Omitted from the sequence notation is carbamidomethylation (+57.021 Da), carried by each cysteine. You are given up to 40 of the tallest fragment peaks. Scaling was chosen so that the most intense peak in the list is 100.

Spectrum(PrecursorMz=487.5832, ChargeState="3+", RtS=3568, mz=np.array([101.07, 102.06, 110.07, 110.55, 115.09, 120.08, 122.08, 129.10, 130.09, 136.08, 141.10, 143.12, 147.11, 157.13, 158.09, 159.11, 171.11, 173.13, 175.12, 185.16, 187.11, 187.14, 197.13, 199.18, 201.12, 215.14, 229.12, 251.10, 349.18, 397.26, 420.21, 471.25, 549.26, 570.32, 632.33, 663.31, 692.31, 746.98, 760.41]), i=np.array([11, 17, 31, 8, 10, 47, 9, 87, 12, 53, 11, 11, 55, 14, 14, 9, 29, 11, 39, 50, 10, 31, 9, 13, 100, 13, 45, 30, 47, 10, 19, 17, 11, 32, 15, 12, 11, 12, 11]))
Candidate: KGGIDVIDNEASSR [firm, 99%]
PTMs: none
Precursor mass error: +0.7 ppm
Explained intensity: 21%
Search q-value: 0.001
Order taken from the database: K1-D5, I7-D8
Assignments: y1 175.12 | y3 349.18 | y4 420.21 | y5 549.26 | y6 663.31 | b5 471.25 | b6 570.32 | y1-NH3 158.09 | imm E 102.06

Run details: Sample conditions: organism: marine phytoplankton community (marine metagenome); material: seawater particulate biomass on GFF filter; setting: coastal Antarctic surface ocean, shipboard incubation. Digestion was done with trypsin. Acquisition was done on Orbitrap Fusion.